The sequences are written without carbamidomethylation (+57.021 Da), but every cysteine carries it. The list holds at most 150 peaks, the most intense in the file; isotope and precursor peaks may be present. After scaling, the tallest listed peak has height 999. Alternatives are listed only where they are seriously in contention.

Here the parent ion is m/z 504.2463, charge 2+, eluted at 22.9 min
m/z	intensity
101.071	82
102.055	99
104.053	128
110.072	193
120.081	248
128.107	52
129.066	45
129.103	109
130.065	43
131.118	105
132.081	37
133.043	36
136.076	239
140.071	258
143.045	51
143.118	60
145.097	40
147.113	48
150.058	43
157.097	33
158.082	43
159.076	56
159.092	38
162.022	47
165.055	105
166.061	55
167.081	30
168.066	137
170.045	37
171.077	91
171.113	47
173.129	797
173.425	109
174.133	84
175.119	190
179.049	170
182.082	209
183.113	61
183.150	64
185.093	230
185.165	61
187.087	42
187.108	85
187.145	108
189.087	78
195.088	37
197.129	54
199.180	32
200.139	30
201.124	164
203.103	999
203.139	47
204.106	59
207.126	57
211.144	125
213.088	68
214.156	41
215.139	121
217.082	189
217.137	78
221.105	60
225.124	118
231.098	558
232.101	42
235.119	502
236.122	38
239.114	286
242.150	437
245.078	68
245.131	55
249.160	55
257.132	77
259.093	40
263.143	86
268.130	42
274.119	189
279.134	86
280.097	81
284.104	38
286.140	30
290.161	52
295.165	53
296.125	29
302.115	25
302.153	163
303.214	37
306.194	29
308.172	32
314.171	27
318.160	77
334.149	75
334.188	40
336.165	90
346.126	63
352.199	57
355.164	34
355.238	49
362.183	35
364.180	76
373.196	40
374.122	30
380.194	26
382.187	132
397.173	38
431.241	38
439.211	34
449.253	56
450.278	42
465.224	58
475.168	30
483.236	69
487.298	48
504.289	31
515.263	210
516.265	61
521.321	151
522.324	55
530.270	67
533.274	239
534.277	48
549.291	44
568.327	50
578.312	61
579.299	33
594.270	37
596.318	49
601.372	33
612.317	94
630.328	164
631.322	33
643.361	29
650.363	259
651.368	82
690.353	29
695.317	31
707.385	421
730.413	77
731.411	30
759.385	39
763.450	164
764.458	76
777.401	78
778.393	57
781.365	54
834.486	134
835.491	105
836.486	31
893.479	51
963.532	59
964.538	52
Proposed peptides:
1. TEFPHTLY (very high)
PTMs: none
Molecular formula: C48H66N10O14
Monoisotopic mass: 1006.4760 Da
Bonds covered: 5 of 7
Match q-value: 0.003
Neutral mass: 1006.478 Da
Cleavage: one end was not made by the enzyme
Stretches of unproven order: T1-E2, H5-T6
What each peak is:
102.055  imm. E
110.072  imm. H
120.081  imm. F
136.076  imm. Y
182.082  y_1
203.103  a_2
204.106  a_2 M+1
213.088  b_2-H2O
231.098  b_2
232.101  b_2 M+1
295.165  y_2
318.160  internal-PHT-H2O
334.188  internal-HTL-H2O
336.165  internal-PHT
352.199  internal-HTL
380.194  y_6-H2O^2
382.187  internal-FPH
449.253  internal-PHTL
483.236  internal-FPHT
515.263  y_4-H2O
516.265  y_4-H2O M+1
533.274  y_4
534.277  y_4 M+1
594.270  b_5-H2O
612.317  y_5-H2O
630.328  y_5
695.317  b_6-H2O
759.385  y_6-H2O
777.401  y_6

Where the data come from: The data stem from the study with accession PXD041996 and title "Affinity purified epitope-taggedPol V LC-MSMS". organism=Arabidopsis thaliana. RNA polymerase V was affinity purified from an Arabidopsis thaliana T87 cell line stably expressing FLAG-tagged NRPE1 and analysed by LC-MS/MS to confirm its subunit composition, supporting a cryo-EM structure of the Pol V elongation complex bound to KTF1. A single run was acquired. Proteins were cut into peptides with trypsin. The instrument in this experiment was Q Exactive; ions were fragmented by HCD.